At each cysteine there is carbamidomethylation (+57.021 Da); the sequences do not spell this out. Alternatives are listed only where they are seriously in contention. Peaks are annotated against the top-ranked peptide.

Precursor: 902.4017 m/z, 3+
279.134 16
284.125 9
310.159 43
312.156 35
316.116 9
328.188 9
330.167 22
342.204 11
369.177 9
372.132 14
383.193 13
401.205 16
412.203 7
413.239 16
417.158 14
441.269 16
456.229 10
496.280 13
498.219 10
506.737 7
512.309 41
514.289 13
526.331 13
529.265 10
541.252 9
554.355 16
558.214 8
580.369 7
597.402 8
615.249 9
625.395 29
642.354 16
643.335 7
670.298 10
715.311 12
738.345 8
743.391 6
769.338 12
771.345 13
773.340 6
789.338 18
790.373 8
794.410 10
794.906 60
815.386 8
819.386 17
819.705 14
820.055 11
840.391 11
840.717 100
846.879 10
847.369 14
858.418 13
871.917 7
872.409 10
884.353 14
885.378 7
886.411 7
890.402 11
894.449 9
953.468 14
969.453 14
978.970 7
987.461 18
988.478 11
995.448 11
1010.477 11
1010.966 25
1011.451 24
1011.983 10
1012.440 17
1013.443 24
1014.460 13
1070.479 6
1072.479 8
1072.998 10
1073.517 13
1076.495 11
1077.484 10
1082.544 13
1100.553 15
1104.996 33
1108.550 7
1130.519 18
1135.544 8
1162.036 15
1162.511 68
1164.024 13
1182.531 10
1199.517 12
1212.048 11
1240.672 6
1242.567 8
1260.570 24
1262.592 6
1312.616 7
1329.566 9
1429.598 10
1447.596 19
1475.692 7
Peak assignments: 769.338 is y6, 884.353 is y7 +D, 1012.440 is y8 +K, 506.737 is y8^2, 846.879 is y14^2, 1010.477 is y17^2 +DVL, 284.125 is b3 +GEP, 383.193 is b4 +V, 498.219 is b5 +D, 1013.443 is b10, 995.448 is b10-H2O
Interpretation: GEPVDGMDVLAM(ox)YEAVKDAAEYCR (85%)
Monoisotopic mass: 2704.1819 Da; Intensity explained: 9%; Bonds covered: 8 of 23; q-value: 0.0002; Protein: Pyruvate dehydrogenase E1 component subunit alpha (pdhA, A0AAE6FZ56); Protein positions: 220-243; Taxon: Myxococcus xanthus; Neutral mass: 2704.183 Da; Order not fixed by the main ion series: G1-P3, G6-M7, D8-L10, A11-V16, A19-R24

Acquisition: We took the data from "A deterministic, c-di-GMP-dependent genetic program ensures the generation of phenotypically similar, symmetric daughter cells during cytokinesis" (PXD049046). The biological source of the sample is Myxococcus xanthus. The study asks how the diguanylate cyclase DmxA is recruited to the cell division site in Myxococcus xanthus and how its cytokinesis-timed c-di-GMP burst yields phenotypically similar daughter cells. Proximity labelling with miniTurbo-tagged baits (DmxA, FtsK) versus an sfGFP-miniTurbo control was used in cephalexin-treated cells to find divisome partners. Experimental condition: material: cells; treatment: biotin 100 µM and cephalexin 35 µg/ml; time: 4 h; medium: 1% CTT liquid medium; extract: streptavidin enrichment of biotinylated proteins, on-bead tryptic digest. Digest: trypsin. Instrument: Orbitrap Exploris 480; fragmentation: HCD.